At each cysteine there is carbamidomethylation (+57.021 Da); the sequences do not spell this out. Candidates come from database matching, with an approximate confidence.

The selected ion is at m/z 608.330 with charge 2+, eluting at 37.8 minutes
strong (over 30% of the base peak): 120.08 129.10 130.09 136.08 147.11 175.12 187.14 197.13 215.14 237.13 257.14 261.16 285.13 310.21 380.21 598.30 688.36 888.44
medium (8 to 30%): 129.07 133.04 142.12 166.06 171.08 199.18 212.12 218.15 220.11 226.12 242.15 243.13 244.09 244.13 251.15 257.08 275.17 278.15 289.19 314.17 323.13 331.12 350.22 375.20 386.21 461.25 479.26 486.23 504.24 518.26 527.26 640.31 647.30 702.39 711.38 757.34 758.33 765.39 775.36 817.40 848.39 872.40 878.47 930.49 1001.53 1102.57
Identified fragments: 129.10 [y1-18]; 130.09 [y1-17]; 147.11 [y1]; 187.14 [a2]; 197.13 [b2-18]; 215.14 [b2]; 275.17 [y2]; 310.21 [b3-18]; 386.21 [y3-17]; 518.26 [y4]; 647.30 [y5]; 757.34 [y6-18]; 758.33 [y6-17]; 775.36 [y6]; 888.44 [y7]; 1001.53 [y8]; 1102.57 [y9]
Rank 1: ITLLQEDQQK
Probability: 99%
Chemical formula: C52H90N14O19
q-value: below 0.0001
Protein match: CAP-GLY domain containing linker protein 1 (Clip1, F7CB97)
Precursor neutral mass: 1214.645 Da

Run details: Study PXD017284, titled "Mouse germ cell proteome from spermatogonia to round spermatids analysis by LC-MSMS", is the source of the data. Derived from Mus musculus. Conditions of this sample: material: male germ cells; time: round spermatids; fraction: fraction 1. Peptides were generated by digestion with trypsin. MS instrument: Q Exactive HF | fragmentation: HCD.